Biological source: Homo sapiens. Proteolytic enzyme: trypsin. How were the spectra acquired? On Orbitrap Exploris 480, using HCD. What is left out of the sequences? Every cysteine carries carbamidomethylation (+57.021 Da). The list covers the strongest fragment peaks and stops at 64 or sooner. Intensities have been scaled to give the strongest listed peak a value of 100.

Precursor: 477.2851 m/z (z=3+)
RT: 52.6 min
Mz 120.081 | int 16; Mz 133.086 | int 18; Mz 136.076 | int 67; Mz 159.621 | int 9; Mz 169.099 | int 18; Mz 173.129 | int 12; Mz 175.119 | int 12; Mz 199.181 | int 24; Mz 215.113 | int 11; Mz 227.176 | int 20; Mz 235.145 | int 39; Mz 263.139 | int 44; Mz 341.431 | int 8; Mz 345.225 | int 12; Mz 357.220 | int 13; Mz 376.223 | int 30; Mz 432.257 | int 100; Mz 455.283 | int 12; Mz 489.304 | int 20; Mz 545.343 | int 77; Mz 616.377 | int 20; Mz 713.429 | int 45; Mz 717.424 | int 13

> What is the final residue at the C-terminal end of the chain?
The residue is arginine (R).

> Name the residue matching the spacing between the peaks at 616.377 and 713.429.
Spacing 97.052 -> proline (P), residue mass 97.053.

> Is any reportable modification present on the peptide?
No reportable modification.

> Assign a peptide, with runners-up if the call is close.
YVIILDPAISIGR
Confidence in the match: 0.99
Also possible: none

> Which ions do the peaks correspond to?
ion	m/z
imm. Y	136.076
int PA	169.099
y1	175.119
int II-CO	199.181
y2-NH3	215.113
int II	227.176
a2	235.145
b2	263.139
y3	345.225
y7++	357.220
b3	376.223
y4	432.257
b4	489.304
y5	545.343
y6	616.377
y7	713.429
b6	717.424

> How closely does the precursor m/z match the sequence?
The expected m/z is 477.2853, making the error -0.4 ppm.

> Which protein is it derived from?
Sucrase-isomaltase, intestinal (SI, P14410), residues 422 to 434.

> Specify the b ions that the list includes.
b2, b3, b4 and b6.